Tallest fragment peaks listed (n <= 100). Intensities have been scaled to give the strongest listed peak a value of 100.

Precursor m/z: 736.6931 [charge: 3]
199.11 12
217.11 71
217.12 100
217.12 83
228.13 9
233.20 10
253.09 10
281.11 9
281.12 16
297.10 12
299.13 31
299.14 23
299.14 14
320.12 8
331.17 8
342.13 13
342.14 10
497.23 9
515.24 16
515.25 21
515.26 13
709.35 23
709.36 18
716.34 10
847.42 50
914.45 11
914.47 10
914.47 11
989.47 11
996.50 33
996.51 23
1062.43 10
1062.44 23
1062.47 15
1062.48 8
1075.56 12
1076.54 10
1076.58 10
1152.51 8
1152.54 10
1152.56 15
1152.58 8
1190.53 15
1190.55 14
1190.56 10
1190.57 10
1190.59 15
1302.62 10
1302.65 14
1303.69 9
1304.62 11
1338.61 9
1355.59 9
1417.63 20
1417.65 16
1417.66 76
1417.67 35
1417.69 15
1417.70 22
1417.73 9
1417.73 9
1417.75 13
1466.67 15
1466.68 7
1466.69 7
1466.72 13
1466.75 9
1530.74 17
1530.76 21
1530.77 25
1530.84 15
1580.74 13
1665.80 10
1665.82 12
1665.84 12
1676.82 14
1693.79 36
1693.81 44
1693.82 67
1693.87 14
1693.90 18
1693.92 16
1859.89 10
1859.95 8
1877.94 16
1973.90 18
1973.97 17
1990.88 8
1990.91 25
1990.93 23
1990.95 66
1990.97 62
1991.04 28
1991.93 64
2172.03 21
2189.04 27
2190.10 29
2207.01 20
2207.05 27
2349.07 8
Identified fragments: 199.11 = y2-H2O | 217.12 = y2 | 228.13 = b2 | 281.12 = internal-PSN-H2O | 299.14 = internal-PSN | 331.17 = y3 | 342.14 = internal-PED | 497.23 = y5-H2O | 515.25 = y5 | 709.35 = b12^2 | 847.42 = b14^2 | 996.50 = b17^2 | 1076.54 = b9 | 1302.65 = b11 | 1417.67 = b12 | 1530.76 = b13 | 1665.82 = a14 | 1676.82 = b14-NH3 | 1693.82 = b14 | 1859.89 = b16-H2O | 1877.94 = b16 | 1973.97 = b17-H2O | 1991.93 = b17
Best hit: VQKGEYRTNPEDIYPSNPT
How sure: 90%
Mods: none; Formula: C96H146N26O34; Share of listed intensity explained: 28%; Cleavages seen: 8 of 18; Protein match: CD44 antigen (CD44, P16070); Protein positions: 156-174; Organism: Homo sapiens; Neutral mass: 2207.057 Da; Order taken from the database: V1-Q2, K3-N9, P10-E11, P15-S16, P18-T19

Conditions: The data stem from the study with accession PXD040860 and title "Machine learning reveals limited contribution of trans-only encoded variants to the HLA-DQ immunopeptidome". Sample species: Homo sapiens. The sample: run type: fraction series; strain: IHW09093; material: HLA-homozygous B lymphoblastoid cells; medium: RPMI with 15% fetal bovine serum and sodium pyruvate; extract: HLA-DQ-bound peptides (SPVL3 antibody affinity eluate); fraction: RP-HPLC fraction 18. No protease was used to prepare these peptides. Spectra were acquired on TripleTOF 5600.